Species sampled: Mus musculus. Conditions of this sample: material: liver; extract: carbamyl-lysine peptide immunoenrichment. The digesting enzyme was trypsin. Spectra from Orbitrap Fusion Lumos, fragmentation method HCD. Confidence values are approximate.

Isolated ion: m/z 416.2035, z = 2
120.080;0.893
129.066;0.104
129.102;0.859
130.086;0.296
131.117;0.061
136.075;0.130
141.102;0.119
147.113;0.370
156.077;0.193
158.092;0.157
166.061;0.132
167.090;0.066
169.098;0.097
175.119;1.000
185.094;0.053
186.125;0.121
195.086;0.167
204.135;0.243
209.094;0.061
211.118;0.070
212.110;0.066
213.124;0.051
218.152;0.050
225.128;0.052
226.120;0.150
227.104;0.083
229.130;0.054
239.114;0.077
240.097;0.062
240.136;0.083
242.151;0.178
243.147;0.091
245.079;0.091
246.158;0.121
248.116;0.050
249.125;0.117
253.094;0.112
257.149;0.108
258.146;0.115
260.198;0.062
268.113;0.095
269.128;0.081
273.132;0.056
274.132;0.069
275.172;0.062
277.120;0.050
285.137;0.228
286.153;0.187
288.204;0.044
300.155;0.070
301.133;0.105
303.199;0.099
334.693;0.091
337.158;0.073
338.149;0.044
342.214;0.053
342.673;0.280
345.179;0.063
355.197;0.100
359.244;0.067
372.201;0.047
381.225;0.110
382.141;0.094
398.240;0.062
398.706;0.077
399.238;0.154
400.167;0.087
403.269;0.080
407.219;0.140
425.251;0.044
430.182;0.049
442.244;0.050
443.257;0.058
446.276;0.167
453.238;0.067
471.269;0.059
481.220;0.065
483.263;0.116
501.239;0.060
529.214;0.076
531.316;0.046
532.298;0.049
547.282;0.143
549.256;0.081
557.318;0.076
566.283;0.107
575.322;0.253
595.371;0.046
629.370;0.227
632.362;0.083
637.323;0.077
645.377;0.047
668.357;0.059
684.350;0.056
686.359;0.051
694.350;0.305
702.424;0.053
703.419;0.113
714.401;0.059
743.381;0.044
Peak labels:
147.113 y1 +K
204.135 y2 +G
303.199 y3 +V
547.282 y5 +DE
684.350 y6 +H
342.673 y6 2+
285.137 b2 +FH
400.167 b3 +D
529.214 b4 +E
129.102 y1-H2O
130.086 y1-NH3
186.125 y2-H2O
382.141 int. HDE
120.080 F immonium
Hits:
1. FHDEVGK [99%]
PTMs: none
Precursor mass error: +0.2 ppm
Share of listed intensity explained: 31%
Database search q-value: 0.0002
Order taken from the database: none